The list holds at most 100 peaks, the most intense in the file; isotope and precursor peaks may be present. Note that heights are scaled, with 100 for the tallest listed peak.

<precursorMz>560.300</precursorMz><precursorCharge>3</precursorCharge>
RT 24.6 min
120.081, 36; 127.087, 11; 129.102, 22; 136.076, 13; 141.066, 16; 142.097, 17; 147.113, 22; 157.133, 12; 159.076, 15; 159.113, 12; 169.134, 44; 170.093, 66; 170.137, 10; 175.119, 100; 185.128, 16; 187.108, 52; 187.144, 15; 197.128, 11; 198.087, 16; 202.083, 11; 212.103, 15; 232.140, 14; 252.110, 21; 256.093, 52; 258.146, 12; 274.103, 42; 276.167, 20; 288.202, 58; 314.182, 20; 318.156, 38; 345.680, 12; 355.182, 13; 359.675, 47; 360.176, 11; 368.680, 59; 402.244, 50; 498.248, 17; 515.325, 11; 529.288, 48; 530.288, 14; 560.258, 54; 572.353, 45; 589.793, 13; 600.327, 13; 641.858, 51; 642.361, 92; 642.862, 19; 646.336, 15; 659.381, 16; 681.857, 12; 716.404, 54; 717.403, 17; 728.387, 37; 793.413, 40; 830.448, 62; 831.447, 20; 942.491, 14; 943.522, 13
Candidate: GGHFVHTLNGSGLAVGR 99%
Modifications: none
Backbone bonds with an ion: 12 of 16
Species: Caulobacter vibrioides
Stretches of unproven order: G1-H3, F4-V5, A14-V15
Ions assigned:
* 175.119 = y_1
* 232.140 = y_2
* 402.244 = y_4
* 515.325 = y_5
* 572.353 = y_6
* 659.381 = y_7
* 716.404 = y_8
* 830.448 = y_9
* 943.522 = y_10
* 252.110 = b_3
* 498.248 = b_5
* 318.156 = b_6 2+
* 368.680 = b_7 2+
* 314.182 = y_3-NH3
* 642.361 = y_7-NH3
* 359.675 = b_7-H2O 2+
* 157.133 = LA-CO internal
* 185.128 = LA internal
* 202.083 = GSG internal
* 258.146 = SGL internal
* 120.081 = immonium F
* 360.176 = b_7-H2O 2+ 13C
* 717.403 = y_8 13C
* 831.447 = y_9 13C

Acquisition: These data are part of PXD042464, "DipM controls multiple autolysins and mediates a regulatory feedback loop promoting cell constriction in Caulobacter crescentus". organism=Caulobacter vibrioides. Sample details: strain: NA1000 derivative; material: cells; extract: anti-FLAG co-immunoprecipitation after formaldehyde crosslinking. Proteolysis: trypsin. The spectra come from Q Exactive Plus, and fragmentation was by HCD.